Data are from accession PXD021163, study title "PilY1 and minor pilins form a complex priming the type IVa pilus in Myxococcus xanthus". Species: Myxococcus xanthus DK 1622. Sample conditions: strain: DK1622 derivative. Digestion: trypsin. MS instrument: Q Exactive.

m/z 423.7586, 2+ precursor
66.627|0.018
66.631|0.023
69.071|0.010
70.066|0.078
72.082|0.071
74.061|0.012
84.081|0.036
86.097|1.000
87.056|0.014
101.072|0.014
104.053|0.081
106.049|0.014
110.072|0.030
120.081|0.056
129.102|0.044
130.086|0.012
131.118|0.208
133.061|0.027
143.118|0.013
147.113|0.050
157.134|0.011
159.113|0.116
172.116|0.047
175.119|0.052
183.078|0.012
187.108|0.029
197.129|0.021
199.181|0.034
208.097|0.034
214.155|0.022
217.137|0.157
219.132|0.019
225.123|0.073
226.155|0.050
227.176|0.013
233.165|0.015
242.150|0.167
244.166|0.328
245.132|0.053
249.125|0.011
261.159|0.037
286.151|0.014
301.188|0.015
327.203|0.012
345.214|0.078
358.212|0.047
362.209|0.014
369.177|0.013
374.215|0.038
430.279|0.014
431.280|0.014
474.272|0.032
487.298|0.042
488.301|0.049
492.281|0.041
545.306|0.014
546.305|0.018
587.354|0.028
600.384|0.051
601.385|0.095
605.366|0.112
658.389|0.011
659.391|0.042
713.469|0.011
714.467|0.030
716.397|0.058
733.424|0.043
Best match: LQIFTPK
Assignment confidence: 0.99
Chemical formula: C41H67N9O10
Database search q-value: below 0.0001
Taxon: Myxococcus xanthus
Stretches of unproven order: none
Fragment matches: y1 at 147.113 | y2 at 244.166 | y3 at 345.214 | y4 at 492.281 | y5 at 605.366 | y6 at 733.424 | b2 at 242.150 | y1-H2O at 129.102 | y1-NH3 at 130.086 | y2-H2O at 226.155 | y3-H2O at 327.203 | y4-H2O at 474.272 | y5-H2O at 587.354 | y6-NH3 at 716.397 | y6-H2O²⁺ at 358.212 | b2-NH3 at 225.123 | a2 at 214.155 | int. IF-CO at 233.165 | int. FT at 249.125 | int. IF at 261.159 | int. IFT at 362.209 | imm(P) at 70.066 | imm(T) at 74.061 | imm(K-NH3) at 84.081 | imm(L/I) at 86.097 | imm(Q) at 101.072 | imm(F) at 120.081